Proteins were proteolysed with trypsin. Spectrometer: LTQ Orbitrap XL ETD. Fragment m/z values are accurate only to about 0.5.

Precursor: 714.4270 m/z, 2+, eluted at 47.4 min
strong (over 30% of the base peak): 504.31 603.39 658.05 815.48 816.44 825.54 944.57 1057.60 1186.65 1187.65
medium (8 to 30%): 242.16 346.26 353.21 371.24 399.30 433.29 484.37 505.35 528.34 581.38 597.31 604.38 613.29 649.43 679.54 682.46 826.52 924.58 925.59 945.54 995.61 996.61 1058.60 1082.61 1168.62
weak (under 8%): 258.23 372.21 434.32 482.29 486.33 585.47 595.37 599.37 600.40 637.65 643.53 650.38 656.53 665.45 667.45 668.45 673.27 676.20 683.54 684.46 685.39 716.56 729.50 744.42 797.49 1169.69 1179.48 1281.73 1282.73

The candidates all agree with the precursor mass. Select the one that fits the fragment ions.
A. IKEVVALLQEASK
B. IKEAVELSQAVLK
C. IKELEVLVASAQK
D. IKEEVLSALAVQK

Candidate C.

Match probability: 99%
Fragment assignments:
mz,ion
242.16,b2
258.23,y2-NH3
346.26,y3
353.21,b3-H2O
371.24,b3
372.21,b3 isotope
399.30,y8-H2O++
433.29,y4
434.32,y4 isotope
484.37,b4
486.33,y5-H2O
504.31,y5
505.35,y5 isotope
595.37,b5-H2O
603.39,y6
604.38,y6 isotope
613.29,b5
658.05,y12++
684.46,a6
716.56,y7
815.48,y8
816.44,y8 isotope
825.54,b7
826.52,b7 isotope
924.58,b8
925.59,b8 isotope
944.57,y9
945.54,y9 isotope
995.61,b9
996.61,b9 isotope
1057.60,y10
1058.60,y10 isotope
1082.61,b10
1168.62,y11-H2O
1186.65,y11
1187.65,y11 isotope
1281.73,b12
1282.73,b12 isotope